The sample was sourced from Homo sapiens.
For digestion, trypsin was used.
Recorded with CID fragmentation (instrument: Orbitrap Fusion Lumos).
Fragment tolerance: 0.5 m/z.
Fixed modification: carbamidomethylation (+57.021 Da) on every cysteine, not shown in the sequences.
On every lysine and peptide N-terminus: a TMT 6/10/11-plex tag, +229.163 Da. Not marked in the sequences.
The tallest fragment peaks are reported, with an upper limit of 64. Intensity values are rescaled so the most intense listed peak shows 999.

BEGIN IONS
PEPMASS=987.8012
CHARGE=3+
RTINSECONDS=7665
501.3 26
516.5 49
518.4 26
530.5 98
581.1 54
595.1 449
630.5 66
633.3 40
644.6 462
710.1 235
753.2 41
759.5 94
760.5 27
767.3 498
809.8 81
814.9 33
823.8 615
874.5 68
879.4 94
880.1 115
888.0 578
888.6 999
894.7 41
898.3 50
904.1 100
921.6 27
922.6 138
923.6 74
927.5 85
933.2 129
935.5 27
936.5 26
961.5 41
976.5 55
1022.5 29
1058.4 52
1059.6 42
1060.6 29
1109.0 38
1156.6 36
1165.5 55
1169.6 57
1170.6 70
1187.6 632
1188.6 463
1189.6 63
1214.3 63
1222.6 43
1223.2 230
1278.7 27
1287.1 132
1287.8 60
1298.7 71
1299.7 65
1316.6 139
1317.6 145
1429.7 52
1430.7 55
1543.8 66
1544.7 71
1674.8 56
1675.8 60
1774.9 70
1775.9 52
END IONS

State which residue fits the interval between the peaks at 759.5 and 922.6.
The spacing of 163.1 matches tyrosine (Y), whose residue mass is 163.1.

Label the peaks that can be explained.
[(501.3, "y_4-NH3"), (518.4, "y_4"), (530.5, "b_3 or b_7++"), (595.1, "b_8++"), (633.3, "y_5"), (644.6, "b_9++"), (710.1, "b_10++"), (759.5, "b_5"), (760.5, "b_5 isotope"), (767.3, "b_11++"), (823.8, "b_12++"), (904.1, "b_21+++"), (922.6, "b_6"), (923.6, "b_6 isotope"), (927.5, "b_14-H2O++ or b_22-NH3+++"), (933.2, "b_22+++"), (961.5, "y_8"), (1058.4, "b_16++"), (1169.6, "y_10-H2O"), (1187.6, "y_10"), (1222.6, "b_19++"), (1287.1, "b_20++"), (1287.8, "b_9"), (1298.7, "y_11-H2O"), (1299.7, "y_11-H2O isotope"), (1316.6, "y_11"), (1429.7, "y_12"), (1430.7, "y_12 isotope"), (1543.8, "y_13"), (1544.7, "y_13 isotope"), (1674.8, "y_14"), (1675.8, "y_14 isotope"), (1774.9, "b_13"), (1775.9, "b_13 isotope")]

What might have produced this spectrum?
VSNTQYHEVMNLEPENTLDQHSF - very high

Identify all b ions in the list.
b5, b6, b8, b9, b10, b11, b12, b13, b16, b19, b20, b21 and b22.